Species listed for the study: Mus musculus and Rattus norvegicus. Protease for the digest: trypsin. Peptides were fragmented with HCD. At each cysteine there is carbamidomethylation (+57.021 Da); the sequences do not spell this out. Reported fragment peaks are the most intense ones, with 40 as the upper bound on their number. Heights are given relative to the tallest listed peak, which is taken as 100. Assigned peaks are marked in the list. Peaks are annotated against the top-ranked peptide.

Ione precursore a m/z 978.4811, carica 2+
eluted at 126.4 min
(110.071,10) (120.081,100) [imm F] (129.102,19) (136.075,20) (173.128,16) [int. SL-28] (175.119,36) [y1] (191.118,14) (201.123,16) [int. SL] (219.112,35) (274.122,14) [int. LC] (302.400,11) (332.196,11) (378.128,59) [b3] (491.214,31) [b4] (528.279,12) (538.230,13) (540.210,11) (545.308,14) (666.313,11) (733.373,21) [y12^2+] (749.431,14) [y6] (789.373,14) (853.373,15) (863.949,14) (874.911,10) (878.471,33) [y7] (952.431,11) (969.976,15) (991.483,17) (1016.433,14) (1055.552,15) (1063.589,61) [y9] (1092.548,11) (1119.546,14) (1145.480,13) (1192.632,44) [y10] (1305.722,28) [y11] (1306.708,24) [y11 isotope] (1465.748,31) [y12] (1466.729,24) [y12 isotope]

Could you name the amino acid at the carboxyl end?
R, that is, arginine.

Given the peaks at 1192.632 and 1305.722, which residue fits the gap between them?
The observed gap, 113.090, agrees with the residue mass of leucine or isoleucine (L/I), 113.084.

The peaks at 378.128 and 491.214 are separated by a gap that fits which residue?
Gap 113.086: leucine or isoleucine (L/I), residue mass 113.084.

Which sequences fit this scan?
{"DDFLCLEGKEFNSLIR": 0.99}

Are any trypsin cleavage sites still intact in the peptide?
The chain stayed uncut after K9, which makes 1.

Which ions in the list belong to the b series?
b3 and b4.